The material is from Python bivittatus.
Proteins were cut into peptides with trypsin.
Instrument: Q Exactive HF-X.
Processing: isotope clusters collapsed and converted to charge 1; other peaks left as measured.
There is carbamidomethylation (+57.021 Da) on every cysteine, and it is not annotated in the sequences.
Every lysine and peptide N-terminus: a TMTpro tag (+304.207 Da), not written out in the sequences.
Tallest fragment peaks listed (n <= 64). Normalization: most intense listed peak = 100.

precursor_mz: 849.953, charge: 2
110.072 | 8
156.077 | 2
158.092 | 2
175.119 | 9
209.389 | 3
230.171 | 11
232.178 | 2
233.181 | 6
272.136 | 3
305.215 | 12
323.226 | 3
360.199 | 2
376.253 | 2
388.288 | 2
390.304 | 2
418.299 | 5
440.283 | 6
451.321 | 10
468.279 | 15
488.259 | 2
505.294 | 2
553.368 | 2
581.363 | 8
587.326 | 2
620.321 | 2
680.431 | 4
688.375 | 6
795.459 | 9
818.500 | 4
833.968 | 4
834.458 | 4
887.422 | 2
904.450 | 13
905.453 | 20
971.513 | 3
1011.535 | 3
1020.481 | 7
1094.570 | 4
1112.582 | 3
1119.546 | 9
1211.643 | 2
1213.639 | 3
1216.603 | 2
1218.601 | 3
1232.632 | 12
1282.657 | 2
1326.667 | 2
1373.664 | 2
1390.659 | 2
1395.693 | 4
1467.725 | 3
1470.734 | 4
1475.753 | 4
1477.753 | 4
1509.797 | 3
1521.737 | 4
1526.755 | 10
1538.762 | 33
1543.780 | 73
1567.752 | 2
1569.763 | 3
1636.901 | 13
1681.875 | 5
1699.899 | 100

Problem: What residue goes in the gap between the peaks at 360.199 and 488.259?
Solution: The peaks are 128.060 apart, matching glutamine (Q) with residue mass 128.059.

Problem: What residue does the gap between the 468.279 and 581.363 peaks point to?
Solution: The gap is 113.084, which matches leucine or isoleucine (L/I), residue mass 113.084.

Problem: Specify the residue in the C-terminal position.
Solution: Arginine, symbol R.

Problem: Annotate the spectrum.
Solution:
175.12 → y1
360.20 → y3
488.26 → y4
587.33 → y5
688.38 → y6
904.45 → y8
468.28 → b1
581.36 → b2
680.43 → b3
795.46 → b4
1011.54 → b6
1112.58 → b7
1211.64 → b8
158.09 → y1-NH3
272.14 → y2-NH3
887.42 → y8-NH3
1094.57 → b7-H2O
440.28 → a1
553.37 → a2
305.22 → intact tag

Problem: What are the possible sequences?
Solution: YIVDSETVQANR (prob. 0.99)

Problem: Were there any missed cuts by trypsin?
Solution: It has none.

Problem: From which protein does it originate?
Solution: Synaptopodin-2 (SYNPO2, A0A9F2R280), residues 892 to 903.

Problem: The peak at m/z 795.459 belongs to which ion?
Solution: The signal at m/z 795.459 corresponds to b4, namely the first 4 residues (YIVD), charge 1+.

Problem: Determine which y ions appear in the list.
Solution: y1, y3, y4, y5, y6 and y8.